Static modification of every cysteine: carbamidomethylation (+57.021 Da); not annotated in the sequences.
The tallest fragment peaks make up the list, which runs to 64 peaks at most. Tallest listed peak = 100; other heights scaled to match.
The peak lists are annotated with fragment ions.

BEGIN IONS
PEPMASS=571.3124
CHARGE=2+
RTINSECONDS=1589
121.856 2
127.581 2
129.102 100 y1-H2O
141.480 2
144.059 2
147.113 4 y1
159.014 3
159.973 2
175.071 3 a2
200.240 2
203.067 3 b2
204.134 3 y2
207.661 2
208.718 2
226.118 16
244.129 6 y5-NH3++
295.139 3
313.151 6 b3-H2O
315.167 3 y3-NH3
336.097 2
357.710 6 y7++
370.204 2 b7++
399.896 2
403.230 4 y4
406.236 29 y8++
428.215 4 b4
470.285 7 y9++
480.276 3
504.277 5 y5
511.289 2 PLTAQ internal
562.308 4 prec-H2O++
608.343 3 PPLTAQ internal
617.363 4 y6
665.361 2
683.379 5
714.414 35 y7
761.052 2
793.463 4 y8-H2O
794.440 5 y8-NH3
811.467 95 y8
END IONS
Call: SDKPPLTAQGK
Confidence: 99%
Elemental formula: C49H84N14O17
Calculated monoisotopic mass: 1140.6139 Da
Error: -3.2 ppm
Matched intensity: 86%
From protein: Bifunctional UDP-N-acetylglucosamine transferase and deubiquitinase ALG13 (LOC113500182, A0A7E5W7U2)
Location: 690-700
Species: Trichoplusia ni
Precursor neutral mass: 1140.610 Da
Peptide ends: one end was not made by the enzyme
Order taken from the database: S1-D2, A8-Q9

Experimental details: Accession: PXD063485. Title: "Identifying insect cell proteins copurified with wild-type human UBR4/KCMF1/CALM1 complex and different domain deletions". Sample source (organism): Trichoplusia ni. Digestion enzyme: trypsin. Peptides were fragmented with HCD and the spectra were recorded on Orbitrap Exploris 480.